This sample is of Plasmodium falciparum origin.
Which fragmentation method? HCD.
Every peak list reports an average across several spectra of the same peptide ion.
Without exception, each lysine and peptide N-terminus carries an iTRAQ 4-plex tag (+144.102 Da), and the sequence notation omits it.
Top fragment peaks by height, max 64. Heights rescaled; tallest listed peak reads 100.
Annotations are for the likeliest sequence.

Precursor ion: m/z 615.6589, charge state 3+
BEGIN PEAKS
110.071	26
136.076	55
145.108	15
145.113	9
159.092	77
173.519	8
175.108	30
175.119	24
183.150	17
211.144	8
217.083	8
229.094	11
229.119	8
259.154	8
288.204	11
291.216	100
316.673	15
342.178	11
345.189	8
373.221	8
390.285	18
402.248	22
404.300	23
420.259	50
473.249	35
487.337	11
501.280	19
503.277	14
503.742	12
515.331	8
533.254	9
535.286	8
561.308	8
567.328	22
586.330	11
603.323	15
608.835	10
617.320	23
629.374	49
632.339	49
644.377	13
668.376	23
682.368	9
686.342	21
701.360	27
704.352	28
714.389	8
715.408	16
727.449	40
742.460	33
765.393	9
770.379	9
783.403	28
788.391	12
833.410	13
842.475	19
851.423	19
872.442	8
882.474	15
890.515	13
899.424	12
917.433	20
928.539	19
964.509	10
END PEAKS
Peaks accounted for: 175.119 y1 +R, 288.204 y2 +L, 515.331 y4 +NI, 629.374 y5 +N, 742.460 y6 +I, 928.539 y7 +W, 345.189 b2 +AE, 473.249 b3 +Q, 586.330 b4 +L, 701.360 b5 +D, 788.391 b6 +S, 917.433 b7 +E, 770.379 b6-H2O, 899.424 b7-H2O, 342.178 int INN, 159.092 imm(W), 145.108 tag ion
Peptide candidates:
1. AEQLDSEWINNILR | 0.99
Mods: only the fixed ones
Elemental formula: C78[13C]3H129N22[15N]O26
Monoisotopic mass: 1843.9550 Da
Share of listed intensity explained: 29%
Backbone bonds with an ion: 11 of 13
Order not shown by the fragments: A1-E2, N11-I12